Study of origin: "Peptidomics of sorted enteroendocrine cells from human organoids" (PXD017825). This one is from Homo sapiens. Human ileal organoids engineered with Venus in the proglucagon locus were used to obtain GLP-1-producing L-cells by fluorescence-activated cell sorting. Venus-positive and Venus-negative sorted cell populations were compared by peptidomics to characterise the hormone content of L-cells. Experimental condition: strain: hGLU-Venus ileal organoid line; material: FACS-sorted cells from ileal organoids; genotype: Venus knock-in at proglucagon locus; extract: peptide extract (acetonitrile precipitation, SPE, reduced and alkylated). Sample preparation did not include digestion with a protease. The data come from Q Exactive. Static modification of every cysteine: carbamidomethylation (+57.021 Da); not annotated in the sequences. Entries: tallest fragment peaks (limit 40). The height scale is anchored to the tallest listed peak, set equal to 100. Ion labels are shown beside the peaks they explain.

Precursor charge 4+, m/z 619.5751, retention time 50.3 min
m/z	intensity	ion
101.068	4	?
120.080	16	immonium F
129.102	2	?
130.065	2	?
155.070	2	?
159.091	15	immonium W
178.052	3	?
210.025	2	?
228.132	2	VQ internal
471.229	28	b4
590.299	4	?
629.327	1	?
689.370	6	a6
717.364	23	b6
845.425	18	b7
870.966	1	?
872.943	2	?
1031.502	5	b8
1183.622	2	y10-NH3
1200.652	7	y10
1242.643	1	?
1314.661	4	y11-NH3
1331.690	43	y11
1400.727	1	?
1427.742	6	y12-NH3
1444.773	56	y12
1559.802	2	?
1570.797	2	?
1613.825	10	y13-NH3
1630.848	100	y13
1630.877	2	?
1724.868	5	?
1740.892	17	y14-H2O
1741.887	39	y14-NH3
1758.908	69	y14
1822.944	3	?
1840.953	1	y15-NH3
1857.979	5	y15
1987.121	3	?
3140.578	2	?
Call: RAQDFVQWLMNTKRNRNNIA [very likely]
Chemical formula: C106H171N37O30S
Monoisotopic mass: 2474.2713 Da
Explained intensity: 91%
Backbone bonds with an ion: 7 of 19
Taxon: Homo sapiens
Measured neutral mass: 2474.271 Da
Residues the ladder does not order: R1-D4, N11-A20